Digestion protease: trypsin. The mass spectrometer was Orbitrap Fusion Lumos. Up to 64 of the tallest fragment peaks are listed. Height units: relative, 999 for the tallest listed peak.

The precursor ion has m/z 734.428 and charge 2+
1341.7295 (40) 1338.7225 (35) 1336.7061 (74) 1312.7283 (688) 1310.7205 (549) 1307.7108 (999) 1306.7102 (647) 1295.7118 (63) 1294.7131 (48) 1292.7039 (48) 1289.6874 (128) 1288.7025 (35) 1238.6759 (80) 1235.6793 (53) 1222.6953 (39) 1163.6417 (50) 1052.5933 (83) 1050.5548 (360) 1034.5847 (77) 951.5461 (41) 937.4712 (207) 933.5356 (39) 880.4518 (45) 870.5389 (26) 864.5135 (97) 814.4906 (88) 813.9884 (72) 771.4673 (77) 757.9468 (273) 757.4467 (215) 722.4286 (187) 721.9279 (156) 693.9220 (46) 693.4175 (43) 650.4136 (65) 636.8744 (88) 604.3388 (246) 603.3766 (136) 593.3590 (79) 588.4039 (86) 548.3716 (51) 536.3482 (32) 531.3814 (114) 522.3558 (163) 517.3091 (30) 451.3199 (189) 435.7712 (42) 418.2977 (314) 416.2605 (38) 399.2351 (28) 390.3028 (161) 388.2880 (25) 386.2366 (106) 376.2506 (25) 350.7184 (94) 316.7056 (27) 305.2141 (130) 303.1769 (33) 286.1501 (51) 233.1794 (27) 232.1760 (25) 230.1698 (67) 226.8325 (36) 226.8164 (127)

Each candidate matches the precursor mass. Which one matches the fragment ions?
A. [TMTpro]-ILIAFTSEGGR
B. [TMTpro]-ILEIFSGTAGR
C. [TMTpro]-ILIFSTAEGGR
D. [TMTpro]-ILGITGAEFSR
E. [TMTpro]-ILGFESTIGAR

[TMTpro]-ILGFESTIGAR, candidate E.

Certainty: 99%
Ions assigned:
* 286.1501 = y3-NH3+
* 303.1769 = y3+
* 305.2141 = whole tag
* 390.3028 = a1+
* 399.2351 = y4-NH3+
* 416.2605 = y4+
* 418.2977 = b1+
* 517.3091 = y5+
* 531.3814 = b2+
* 588.4039 = b3+
* 604.3388 = y6+
* 864.5135 = b5+
* 880.4518 = y8+
* 933.5356 = b6-H2O+
* 937.4712 = y9+
* 951.5461 = b6+
* 1034.5847 = b7-H2O+
* 1050.5548 = y10+
* 1052.5933 = b7+
* 1222.6953 = b9+